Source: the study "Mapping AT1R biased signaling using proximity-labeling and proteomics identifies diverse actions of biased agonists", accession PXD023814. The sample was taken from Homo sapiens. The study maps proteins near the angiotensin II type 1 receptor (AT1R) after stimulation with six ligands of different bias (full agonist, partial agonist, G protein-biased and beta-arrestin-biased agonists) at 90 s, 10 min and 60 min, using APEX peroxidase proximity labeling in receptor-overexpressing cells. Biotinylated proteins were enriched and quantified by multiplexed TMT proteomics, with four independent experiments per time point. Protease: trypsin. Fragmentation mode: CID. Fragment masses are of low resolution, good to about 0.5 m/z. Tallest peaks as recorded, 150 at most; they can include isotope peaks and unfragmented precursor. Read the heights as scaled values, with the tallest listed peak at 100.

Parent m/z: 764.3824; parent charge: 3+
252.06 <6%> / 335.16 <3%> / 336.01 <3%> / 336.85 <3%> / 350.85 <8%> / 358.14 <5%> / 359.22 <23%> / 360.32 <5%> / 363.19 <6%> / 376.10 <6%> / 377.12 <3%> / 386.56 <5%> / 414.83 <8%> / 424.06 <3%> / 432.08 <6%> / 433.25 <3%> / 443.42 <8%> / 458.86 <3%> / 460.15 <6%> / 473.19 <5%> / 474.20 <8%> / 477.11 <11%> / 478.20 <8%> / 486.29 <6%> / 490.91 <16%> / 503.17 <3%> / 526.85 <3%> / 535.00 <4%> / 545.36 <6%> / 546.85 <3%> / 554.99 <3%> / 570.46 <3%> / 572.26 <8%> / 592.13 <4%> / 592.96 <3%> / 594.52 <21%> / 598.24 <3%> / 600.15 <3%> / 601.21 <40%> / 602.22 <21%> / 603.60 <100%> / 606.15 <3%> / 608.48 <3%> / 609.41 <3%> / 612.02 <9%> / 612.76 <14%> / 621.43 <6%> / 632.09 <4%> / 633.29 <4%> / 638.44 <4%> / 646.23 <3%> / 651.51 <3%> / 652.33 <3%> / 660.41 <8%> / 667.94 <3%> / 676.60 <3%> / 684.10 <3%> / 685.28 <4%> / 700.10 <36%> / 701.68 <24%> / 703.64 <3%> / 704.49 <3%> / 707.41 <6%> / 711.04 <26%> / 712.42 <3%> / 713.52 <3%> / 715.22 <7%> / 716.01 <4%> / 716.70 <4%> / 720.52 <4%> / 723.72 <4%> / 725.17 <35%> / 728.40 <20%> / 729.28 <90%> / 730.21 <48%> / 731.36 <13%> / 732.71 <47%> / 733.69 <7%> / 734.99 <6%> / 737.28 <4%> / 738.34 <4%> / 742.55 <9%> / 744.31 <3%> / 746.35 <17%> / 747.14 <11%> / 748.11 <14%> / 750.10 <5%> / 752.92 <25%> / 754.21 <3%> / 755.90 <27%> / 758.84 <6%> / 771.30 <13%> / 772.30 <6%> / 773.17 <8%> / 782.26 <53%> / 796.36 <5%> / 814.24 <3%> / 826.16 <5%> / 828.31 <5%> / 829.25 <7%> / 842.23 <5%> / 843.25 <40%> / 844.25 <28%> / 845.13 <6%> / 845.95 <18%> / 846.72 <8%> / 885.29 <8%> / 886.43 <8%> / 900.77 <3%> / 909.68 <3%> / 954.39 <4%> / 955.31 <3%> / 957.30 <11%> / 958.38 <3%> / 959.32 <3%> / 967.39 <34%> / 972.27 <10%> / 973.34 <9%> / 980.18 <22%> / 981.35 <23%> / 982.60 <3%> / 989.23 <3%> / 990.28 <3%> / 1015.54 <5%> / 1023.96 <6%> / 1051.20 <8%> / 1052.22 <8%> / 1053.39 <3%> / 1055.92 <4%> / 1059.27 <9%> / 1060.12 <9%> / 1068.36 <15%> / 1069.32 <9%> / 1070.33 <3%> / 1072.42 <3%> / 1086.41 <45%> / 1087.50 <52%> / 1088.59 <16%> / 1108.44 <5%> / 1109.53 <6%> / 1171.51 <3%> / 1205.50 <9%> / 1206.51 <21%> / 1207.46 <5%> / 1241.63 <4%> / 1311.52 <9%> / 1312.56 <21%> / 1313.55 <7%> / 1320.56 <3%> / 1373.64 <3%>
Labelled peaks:
* 359.22 = y3
* 474.20 = y4
* 729.28 = y7
* 843.25 = y8
* 980.18 = y9
* 490.91 = y9^2
* 1051.20 = y10
* 1108.44 = y11
* 1205.50 = y12
* 603.60 = y12^2
* 660.41 = y13^2
* 732.71 = y15^2
* 845.95 = y18^2
* 358.14 = b2
* 486.29 = b3
* 601.21 = b4
* 700.10 = b5
* 771.30 = b6
* 828.31 = b7
* 885.29 = b8
* 972.27 = b9
* 1086.41 = b10
* 1311.52 = b13
* 725.17 = b14^2
* 782.26 = b15^2
* 1059.27 = b21^2
* 1068.36 = b10-H2O
* 967.39 = y20^2 or b19^2
* 360.32 = y3+i
* 602.22 = b4+i
* 730.21 = y7+i
* 772.30 = b6+i
* 844.25 = y8+i
* 1069.32 = b10-H2O+i
Peptide candidates:
* (tmt)-GAQDVAGGSNPGAHNPSAN(deam)LAR	85%
* (tmt)-GAQDVAGGSNPGAHN(deam)PSANLAR	5%
Mods: a TMT 6/10/11-plex tag on the N-terminus and deamidation on N19 | Calculated monoisotopic mass: 2290.1253 Da | Mass error: +0.0 ppm | Explained intensity: 51% | Backbone bonds with an ion: 17 of 21 | Protein's organism: Homo sapiens | Precursor neutral mass: 2290.125 Da